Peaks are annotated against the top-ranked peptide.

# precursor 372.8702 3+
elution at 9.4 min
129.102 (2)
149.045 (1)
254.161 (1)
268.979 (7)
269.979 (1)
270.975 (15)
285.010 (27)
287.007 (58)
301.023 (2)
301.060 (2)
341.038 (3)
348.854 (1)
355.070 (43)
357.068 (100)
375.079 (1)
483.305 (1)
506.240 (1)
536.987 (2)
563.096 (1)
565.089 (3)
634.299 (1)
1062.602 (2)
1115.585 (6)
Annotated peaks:
506.24 y4
634.30 y5
254.16 b2
483.31 b4
Match: RPTKQMREA
Conf.: 90%
Modifications: none
Elemental formula: C45H81N17O14S
Mass error: +1.6 ppm
Share of listed intensity explained: 2%
Bond coverage: 3 of 8
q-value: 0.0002
Measured neutral mass: 1115.589 Da
Residues the ladder does not order: R1-P2, T3-K4, M6-A9

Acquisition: The biological source of the sample is Homo sapiens. Experimental condition: material: primary tumor tissue (large intestine); clinical group: mucinous adenocarcinoma; extract: HLA class I peptides (W6/32 immunoprecipitation). Digestion protocol: none (no protease). Spectrometer: Orbitrap Ascend.